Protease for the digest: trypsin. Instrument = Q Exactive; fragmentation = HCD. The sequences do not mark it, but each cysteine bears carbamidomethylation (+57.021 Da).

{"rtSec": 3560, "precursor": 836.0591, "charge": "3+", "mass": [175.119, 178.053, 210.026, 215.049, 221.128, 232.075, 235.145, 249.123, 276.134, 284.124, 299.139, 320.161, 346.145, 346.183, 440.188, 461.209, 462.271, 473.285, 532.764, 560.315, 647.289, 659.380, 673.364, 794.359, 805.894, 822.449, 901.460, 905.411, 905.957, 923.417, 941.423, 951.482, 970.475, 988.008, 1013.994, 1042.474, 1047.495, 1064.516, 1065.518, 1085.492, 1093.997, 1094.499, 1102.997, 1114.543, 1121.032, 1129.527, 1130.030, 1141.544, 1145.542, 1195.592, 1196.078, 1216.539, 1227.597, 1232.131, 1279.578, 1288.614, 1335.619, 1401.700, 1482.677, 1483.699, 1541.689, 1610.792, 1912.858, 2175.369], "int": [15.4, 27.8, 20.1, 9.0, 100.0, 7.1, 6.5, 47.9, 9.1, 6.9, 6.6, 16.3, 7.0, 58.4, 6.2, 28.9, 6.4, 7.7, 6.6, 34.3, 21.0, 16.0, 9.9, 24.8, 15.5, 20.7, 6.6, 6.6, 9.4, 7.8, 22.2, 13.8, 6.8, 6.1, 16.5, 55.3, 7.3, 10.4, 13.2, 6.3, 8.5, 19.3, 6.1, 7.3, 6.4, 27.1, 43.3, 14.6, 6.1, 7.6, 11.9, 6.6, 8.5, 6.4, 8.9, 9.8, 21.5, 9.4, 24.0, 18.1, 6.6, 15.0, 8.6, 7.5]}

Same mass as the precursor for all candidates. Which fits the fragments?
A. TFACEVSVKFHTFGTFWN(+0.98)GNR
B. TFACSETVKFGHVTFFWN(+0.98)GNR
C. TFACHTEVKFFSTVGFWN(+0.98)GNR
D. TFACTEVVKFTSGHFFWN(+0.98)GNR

(B)

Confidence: secure
Identified fragments: 175.119 y1, 346.183 y3, 461.209 y4, 647.289 y5, 794.359 y6, 941.423 y7, 1042.474 y8, 1141.544 y9, 1335.619 y11, 1482.677 y12, 1610.792 y13, 805.894 y13²⁺, 905.957 y15²⁺, 970.475 y16²⁺, 1013.994 y17²⁺, 1093.997 y18²⁺, 1129.527 y19²⁺, 249.123 b2, 320.161 b3, 1085.492 y18-NH3²⁺, 221.128 a2, 232.075 int AC, 1094.499 y18²⁺ iso1, 1130.030 y19²⁺ iso1